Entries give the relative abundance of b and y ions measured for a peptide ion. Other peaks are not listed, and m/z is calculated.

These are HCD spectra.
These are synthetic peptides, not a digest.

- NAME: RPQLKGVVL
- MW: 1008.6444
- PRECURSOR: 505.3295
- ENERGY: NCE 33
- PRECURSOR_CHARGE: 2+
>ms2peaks
779.49 (1.000) b7 | 390.25 (0.710) b7^2 | 623.40 (0.680) b5 | 231.17 (0.520) y2 | 439.78 (0.380) b8^2 | 680.42 (0.360) b6 | 495.30 (0.320) b4 | 340.71 (0.190) b6^2 | 132.10 (0.130) y1 | 878.56 (0.110) b8
382.22 (0.100) b3 | 254.16 (0.080) b2 | 312.20 (0.040) b5^2 | 515.36 (0.020) y5 | 853.55 (0.020) y8
//

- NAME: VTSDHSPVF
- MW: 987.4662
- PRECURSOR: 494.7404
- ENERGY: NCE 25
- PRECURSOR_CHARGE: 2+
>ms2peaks
823.39 (1.000) b8 | 166.09 (0.880) y1 | 788.36 (0.300) y7 | 201.12 (0.240) b2 | 889.41 (0.240) y8 | 724.33 (0.160) b7 | 362.67 (0.150) b7^2 | 412.20 (0.130) b8^2 | 627.27 (0.090) b6 | 265.15 (0.040) y2
362.21 (0.030) y3 | 449.24 (0.030) y4 | 540.24 (0.030) b5 | 445.21 (0.020) y8^2
//

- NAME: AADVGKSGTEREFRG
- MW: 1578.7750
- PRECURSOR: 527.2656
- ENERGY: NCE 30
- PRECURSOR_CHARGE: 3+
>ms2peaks
612.31 (1.000) y11^2 | 719.36 (0.537) y13^2 | 258.11 (0.293) b3 | 661.84 (0.293) y12^2 | 519.75 (0.195) y9^2 | 143.08 (0.122) b2 | 583.80 (0.122) y10^2 | 754.88 (0.073) y14^2 | 379.21 (0.049) y3 | 476.24 (0.024) y8^2
//

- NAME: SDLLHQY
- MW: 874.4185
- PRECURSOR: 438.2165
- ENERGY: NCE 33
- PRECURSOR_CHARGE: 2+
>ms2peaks
447.20 (1.000) y3 | 203.07 (0.720) b2 | 560.28 (0.370) y4 | 182.08 (0.360) y1 | 310.14 (0.310) y2 | 673.37 (0.310) y5 | 316.15 (0.150) b3 | 788.39 (0.130) y6 | 566.29 (0.070) b5 | 337.19 (0.030) y5^2
//

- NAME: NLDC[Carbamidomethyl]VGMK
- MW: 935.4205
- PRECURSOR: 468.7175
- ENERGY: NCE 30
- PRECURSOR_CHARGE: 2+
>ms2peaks
709.30 (1.000) y6 | 335.17 (0.300) y3 | 594.27 (0.290) y5 | 147.11 (0.110) y1 | 228.13 (0.110) b2 | 434.24 (0.110) y4 | 822.38 (0.110) y7 | 278.15 (0.070) y2 | 411.70 (0.030) y7^2 | 343.16 (0.020) b3
//